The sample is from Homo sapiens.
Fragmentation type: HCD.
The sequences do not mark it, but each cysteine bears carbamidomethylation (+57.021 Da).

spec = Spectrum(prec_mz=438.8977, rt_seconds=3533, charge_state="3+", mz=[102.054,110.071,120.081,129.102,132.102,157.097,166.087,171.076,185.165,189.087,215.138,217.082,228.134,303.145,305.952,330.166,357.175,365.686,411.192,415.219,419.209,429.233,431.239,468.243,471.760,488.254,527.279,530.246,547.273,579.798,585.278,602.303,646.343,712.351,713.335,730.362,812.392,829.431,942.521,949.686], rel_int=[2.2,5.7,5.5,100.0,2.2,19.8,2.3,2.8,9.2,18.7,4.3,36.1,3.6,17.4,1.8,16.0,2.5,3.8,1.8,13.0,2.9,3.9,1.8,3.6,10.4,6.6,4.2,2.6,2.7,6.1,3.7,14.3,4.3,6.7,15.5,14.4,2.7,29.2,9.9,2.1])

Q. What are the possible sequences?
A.
1) GVSEIVQNGKHF (0.99)

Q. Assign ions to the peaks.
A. a2+ 129.10, internal SE 217.08, y7+ 829.43, b2+ 157.10, internal SE-CO 189.09, y2+ 303.15, internal SEI 330.17, y6-NH3+ 713.34, y6+ 730.36, y5+ 602.30, y7++ 415.22, y8++ 471.76, y8+ 942.52, y10++ 579.80, imm(H) 110.07, imm(F) 120.08, y9-H2O++ 527.28, internal VSEI 429.23, y6++ 365.69, y5-NH3+ 585.28, internal VQ 228.13, b5-H2O+ 468.24, y6-NH3++ 357.18, y1+ 166.09, imm(E) 102.05, y3+ 431.24